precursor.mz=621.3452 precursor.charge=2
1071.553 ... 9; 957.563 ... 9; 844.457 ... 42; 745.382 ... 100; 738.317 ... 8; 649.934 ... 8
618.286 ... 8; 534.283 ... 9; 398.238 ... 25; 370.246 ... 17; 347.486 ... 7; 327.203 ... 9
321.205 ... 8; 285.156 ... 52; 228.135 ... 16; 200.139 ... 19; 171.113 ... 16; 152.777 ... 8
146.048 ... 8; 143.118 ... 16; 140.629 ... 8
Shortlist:
  AVNIVPNSTGAAK (0.90)
Molecular formula: C53H92N16O18
Explained intensity: 80%
Bonds covered: 5 of 12
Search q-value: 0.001
Termini: one end was not made by the enzyme
Order not shown by the fragments: A1-V2, P6-N7, S8-K13
Peak assignments: 143.118 is a2+ | 171.113 is b2+ | 200.139 is y2-H2O+ | 228.135 is int NI | 285.156 is b3+ | 327.203 is int VNI | 370.246 is a4+ | 398.238 is b4+ | 534.283 is y6+ | 745.382 is y8+ | 844.457 is y9+

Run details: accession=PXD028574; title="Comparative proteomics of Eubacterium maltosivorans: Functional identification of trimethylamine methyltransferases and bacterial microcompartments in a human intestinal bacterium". Sample origin: Eubacterium maltosivorans. The sample: material: cells; medium: basal medium with 2.5 g/L peptone and 2.5 g/L yeast extract; time: late exponential phase. The protease here was trypsin. The spectra come from Orbitrap Exploris 480, and fragmentation was by HCD.